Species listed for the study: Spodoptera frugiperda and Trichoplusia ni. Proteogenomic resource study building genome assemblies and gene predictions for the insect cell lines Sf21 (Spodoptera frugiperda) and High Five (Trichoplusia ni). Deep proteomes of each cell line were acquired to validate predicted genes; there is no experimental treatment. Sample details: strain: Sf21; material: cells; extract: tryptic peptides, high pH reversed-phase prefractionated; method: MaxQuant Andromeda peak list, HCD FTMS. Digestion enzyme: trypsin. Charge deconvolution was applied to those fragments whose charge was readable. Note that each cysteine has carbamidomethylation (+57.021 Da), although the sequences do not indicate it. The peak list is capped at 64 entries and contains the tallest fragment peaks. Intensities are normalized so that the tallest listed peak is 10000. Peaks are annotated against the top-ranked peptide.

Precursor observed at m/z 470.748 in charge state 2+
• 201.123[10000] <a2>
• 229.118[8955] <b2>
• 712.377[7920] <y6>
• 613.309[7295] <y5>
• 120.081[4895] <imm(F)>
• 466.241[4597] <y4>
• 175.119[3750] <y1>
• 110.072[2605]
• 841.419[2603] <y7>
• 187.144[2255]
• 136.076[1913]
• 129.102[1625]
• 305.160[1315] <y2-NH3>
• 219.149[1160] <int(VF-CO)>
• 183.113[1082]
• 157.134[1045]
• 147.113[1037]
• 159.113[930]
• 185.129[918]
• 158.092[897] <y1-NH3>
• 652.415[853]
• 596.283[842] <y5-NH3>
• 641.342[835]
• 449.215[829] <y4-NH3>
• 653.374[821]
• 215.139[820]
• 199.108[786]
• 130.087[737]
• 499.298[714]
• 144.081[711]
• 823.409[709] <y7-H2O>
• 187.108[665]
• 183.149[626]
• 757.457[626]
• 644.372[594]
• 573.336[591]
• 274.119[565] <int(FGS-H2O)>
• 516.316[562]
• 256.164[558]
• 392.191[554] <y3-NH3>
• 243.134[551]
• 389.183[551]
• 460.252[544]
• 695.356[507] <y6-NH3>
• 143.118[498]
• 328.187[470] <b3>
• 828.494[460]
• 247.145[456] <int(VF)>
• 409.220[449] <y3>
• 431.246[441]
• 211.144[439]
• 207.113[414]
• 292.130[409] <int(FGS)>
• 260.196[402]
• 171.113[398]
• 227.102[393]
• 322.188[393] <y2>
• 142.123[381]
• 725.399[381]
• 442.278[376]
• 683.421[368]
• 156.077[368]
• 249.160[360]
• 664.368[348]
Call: VEVFGSFR
How sure: secure, 99%
Modifications: none | Elemental formula: C44H65N11O12 | Monoisotopic mass: 939.4814 Da | Bond coverage: 7 of 7 | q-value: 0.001 | Residues whose order the peaks leave open: none